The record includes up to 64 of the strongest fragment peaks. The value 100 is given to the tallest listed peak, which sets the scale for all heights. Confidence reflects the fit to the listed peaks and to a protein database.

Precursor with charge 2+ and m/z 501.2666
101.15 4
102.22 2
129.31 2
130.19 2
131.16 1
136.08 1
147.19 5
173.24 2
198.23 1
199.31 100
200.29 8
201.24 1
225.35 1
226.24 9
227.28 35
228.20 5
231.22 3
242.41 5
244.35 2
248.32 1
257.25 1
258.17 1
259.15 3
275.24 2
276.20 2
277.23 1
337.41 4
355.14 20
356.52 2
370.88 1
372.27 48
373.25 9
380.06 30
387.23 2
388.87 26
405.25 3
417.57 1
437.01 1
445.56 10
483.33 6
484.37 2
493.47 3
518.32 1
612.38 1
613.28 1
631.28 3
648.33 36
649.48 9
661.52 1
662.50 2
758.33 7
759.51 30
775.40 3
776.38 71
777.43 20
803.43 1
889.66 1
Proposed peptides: {"TASELQQPK": "80%", "QNQELLEK": "10%"}
More than one peptide fits the precursor and some of the fragments.
Fragment annotation for the leading candidate:
147.19,y1
244.35,y2
372.27,y3
758.33,b7
129.31,y1-H2O
226.24,y2-H2O
355.14,y3-NH3
483.33,y4-NH3
373.25,y3+i

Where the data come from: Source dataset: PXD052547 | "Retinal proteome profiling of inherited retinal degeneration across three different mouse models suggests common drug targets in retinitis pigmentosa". The biological material was derived from Mus musculus. The sample: material: retina; genotype: RhoP23H/WT heterozygous; health: retinitis pigmentosa model (autosomal dominant). Cleavage enzyme: trypsin. The fragmentation method was HCD, and the measurements were made on Orbitrap Fusion Lumos. The fragment scans are low resolution (about ±0.5 m/z).